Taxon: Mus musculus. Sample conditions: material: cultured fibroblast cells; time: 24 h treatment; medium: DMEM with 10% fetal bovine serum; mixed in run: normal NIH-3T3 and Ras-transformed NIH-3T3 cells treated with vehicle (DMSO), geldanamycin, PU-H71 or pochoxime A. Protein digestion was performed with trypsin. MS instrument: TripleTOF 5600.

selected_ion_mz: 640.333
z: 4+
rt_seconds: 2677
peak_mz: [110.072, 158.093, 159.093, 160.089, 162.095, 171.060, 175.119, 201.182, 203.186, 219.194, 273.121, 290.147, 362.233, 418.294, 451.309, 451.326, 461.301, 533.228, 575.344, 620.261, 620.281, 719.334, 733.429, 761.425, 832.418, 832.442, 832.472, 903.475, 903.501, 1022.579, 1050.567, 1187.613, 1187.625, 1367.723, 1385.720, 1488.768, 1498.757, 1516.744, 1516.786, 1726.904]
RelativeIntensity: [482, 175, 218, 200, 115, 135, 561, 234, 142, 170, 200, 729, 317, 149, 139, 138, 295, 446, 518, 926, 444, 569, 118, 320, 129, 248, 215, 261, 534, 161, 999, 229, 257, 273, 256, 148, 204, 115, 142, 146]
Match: (itraq8)-GVNWAAFHPTMPLIVSGADDR
Match confidence: secure, 99%
Modifications: an iTRAQ 8-plex tag on the N-terminus; Formula: C108[13C]7H176N31[15N]O32S; Theoretical neutral mass: 2557.3054 Da; Protein's organism: Mus musculus; Neutral mass: 2557.303 Da; Order not shown by the fragments: P9-T10, P12-L13, G17-D19
Peak identities: b7 (1050.567) | y6 (620.261) | y2 (290.147) | y7 (719.334) | y1 (175.119) | b6 (903.501) | b3 (575.344) | H immonium (110.072) | y5 (533.228) | b4 (761.425) | b1 (362.233) | b2 (461.301) | b10-H2O (1367.723) | b8 (1187.625) | b10 (1385.720) | W immonium (159.093) | b5 (832.472) | b11-H2O (1498.757) | y2-NH3 (273.121) | y1-NH3 (158.093) | a7 (1022.579) | a11 (1488.768) | b13 (1726.904) | b11 (1516.786) | y8 (832.418) | a4 (733.429)